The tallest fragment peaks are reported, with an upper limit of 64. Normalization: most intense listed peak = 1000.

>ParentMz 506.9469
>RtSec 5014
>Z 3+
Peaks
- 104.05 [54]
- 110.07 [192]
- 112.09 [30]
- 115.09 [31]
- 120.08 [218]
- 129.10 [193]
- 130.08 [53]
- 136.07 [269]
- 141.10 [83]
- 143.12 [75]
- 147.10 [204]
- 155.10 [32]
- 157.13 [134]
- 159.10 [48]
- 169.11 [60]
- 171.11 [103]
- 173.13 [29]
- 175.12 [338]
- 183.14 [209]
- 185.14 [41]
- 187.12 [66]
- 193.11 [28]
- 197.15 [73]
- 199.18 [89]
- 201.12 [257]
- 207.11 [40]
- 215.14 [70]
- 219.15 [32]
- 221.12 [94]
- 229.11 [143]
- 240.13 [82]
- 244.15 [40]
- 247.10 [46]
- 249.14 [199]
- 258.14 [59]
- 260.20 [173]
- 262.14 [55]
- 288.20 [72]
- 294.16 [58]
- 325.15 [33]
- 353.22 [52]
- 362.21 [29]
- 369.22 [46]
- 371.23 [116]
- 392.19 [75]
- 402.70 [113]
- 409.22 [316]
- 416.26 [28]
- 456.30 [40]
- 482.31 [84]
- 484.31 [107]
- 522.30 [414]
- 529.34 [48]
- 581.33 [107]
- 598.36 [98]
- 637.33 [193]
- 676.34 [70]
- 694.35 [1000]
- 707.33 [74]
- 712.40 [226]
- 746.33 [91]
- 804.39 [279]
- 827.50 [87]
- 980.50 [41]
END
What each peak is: 175.12 y1+ | 409.22 y3+ | 522.30 y4+ | 637.33 y5+ | 694.35 y6+ | 258.14 b2+ | 371.23 b3+ | 484.31 b4+ | 712.40 b6+ | 392.19 y3-NH3+ | 676.34 y6-H2O+ | 240.13 b2-H2O+ | 353.22 b3-H2O+ | 581.33 b5-NH3+ | 980.50 b9-NH3+ | 143.12 LG-CO internal | 171.11 LG internal | 112.09 imm R-NH3
Sequences that fit:
1. KELINNLGDIYAR	99%
PTMs: none | Chemical formula: C67H111N19O21 | Backbone bonds with an ion: 9 of 12 | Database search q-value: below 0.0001 | Precursor neutral mass: 1517.819 Da

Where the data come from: Species sampled: Gallus gallus. Recorded for this sample: strain: specific-pathogen-free White Leghorn; material: spleen; time: 4 days post-infection. Digested with trypsin. MS used: Q Exactive.